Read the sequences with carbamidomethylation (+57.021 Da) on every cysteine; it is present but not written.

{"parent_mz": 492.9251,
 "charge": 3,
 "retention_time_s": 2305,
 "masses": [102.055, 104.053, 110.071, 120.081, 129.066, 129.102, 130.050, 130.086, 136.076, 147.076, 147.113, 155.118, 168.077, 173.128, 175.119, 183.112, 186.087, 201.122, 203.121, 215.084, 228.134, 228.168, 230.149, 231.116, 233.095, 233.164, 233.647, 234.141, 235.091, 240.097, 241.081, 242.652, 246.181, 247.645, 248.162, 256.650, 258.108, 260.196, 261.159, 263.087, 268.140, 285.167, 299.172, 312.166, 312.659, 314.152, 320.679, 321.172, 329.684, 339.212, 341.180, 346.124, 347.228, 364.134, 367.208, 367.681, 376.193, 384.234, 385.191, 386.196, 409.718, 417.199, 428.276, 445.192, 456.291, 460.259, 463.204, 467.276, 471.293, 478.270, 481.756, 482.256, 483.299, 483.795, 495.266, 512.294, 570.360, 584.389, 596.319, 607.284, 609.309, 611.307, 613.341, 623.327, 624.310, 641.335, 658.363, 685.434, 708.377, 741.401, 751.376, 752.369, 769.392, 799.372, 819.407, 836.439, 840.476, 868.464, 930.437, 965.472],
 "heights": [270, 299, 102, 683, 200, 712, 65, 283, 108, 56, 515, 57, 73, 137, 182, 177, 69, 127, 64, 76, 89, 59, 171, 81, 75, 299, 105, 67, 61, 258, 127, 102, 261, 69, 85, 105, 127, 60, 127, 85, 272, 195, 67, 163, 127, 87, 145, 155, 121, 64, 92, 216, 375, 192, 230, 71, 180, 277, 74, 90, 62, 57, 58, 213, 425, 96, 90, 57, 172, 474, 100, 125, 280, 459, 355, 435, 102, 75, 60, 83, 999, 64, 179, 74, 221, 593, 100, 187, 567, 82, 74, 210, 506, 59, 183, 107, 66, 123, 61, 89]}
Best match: QRVQEQVMMTVK
Estimated confidence: confident, 99%
Formula: C61H109N19O19S2 | Bonds covered: 10 of 11 | Protein's organism: Homo sapiens | Stretches of unproven order: Q1-R2
Ion assignments:
609.309: y5
129.102: y1-H2O
641.335: b5
708.377: y6
147.113: y1
769.392: b6
478.270: y4
512.294: b4
347.228: y3
495.266: b4-NH3
104.053: imm M
130.086: y1-NH3
384.234: b3
268.140: b2-NH3
102.055: imm E
246.181: y2
240.097: internal QE-H2O
367.208: b3-NH3
624.310: b5-NH3
346.124: internal MMT-H2O
752.369: b6-NH3
285.167: b2
364.134: internal MMT
819.407: y7-NH3
376.193: b6-H2O^2+
613.341: a5
183.112: internal TV-H2O
312.166: b5-H2O^2+
321.172: b5^2+
173.128: internal TV-CO
258.108: internal QE
201.122: internal TV
312.659: b5-NH3^2+
868.464: b7
836.439: y7
256.650: b4^2+
460.259: y4-H2O
463.204: internal VMMT
228.134: internal VQ
965.472: y8
263.087: internal MM
741.401: a6
231.116: internal VM
215.084: internal MT-H2O
233.095: internal MT
751.376: b6-H2O
623.327: b5-H2O
247.645: b4-H2O^2+
203.121: internal VM-CO
409.718: y7-H2O^2+
235.091: internal MM-CO
228.168: y2-H2O

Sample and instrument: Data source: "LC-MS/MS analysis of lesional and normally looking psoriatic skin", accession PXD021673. Taxon: Homo sapiens. Recorded for this sample: material: healthy skin; clinical group: healthy volunteer. enzyme=trypsin. Acquisition: HCD on Q Exactive.